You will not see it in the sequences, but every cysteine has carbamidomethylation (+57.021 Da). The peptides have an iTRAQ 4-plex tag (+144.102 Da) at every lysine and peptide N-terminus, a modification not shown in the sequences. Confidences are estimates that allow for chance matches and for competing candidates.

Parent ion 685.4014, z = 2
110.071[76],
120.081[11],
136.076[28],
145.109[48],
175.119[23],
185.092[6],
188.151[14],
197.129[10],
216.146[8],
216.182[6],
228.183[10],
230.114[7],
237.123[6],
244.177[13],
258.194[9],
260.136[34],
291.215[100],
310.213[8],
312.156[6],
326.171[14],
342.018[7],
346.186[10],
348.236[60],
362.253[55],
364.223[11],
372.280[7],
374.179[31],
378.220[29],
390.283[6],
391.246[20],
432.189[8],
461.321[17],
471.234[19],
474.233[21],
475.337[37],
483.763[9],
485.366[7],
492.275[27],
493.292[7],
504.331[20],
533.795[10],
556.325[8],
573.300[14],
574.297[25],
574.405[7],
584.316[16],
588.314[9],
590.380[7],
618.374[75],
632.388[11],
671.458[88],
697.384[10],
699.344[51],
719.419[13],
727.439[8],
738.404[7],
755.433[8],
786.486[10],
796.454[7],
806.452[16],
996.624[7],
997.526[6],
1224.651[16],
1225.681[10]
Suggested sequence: DNPLDPVLAK (0.99)
Modified residues: only the fixed ones
Chemical formula: C56[13C]6H104N14[15N]2O18
Precursor mass error: +1.9 ppm
Explained intensity: 43%
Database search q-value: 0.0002
Protein match: Leucine-rich repeat-containing protein 59 (Lrrc59, Q922Q8)
Taxon: Mus musculus
Peak annotations:
- intact tag, 145.109
- b1, 260.136
- y1, 291.215
- internal PVL, 310.213
- internal DPV, 312.156
- internal PLD, 326.171
- a2, 346.186
- y2, 362.253
- b2, 374.179
- b3, 471.234
- y3, 475.337
- a4, 556.325
- y4, 574.405
- b4, 584.316
- y5, 671.458
- b5, 699.344
- y6, 786.486
- y8, 996.624

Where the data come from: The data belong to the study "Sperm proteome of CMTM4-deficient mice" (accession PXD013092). The sample is from Mus musculus. The peptides result from digestion with trypsin. MS used: Q Exactive.